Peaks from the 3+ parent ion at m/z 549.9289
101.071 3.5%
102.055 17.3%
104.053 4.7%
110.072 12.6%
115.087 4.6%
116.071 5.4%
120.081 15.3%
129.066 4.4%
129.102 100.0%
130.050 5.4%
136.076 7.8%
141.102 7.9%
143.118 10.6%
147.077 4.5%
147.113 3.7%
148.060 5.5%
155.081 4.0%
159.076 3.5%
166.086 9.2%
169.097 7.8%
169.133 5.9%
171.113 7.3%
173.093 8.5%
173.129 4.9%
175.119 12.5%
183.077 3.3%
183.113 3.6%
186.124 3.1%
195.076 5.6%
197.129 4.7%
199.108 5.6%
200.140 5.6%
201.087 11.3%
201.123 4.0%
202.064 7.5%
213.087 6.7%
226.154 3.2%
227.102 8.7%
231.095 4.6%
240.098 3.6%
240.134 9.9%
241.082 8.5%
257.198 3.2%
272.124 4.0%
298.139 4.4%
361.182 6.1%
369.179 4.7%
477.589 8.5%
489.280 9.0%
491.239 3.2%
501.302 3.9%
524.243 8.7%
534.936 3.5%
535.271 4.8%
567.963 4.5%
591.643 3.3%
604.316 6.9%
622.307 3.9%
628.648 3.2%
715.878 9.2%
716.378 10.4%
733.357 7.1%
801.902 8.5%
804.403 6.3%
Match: EEEQEAKAELQRGM, probability 0.90
Modifications: none | Chemical formula: C66H110N20O27S | Error: +4.8 ppm | Measured neutral mass: 1646.765 Da
Assigned peaks: 101.071 immonium Q, 102.055 a1+, 104.053 immonium M, 231.095 a2+, 241.082 b2-H2O+, 491.239 y4+, 604.316 y5+, 622.307 y11-NH3++, 733.357 y6+, 804.403 y7+

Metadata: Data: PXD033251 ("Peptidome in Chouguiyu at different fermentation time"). In terms of species, the sample is from Siniperca chuatsi. Sample conditions: material: fermented fish (Chouguiyu); treatment: spontaneous fermentation; time: 8 days fermentation; extract: peptide extract (0.01 M HCl, ethanol deproteinised). Was there a digestion step? No, the peptides were measured without protease treatment. Peptides were fragmented with HCD and the spectra were recorded on Q Exactive HF.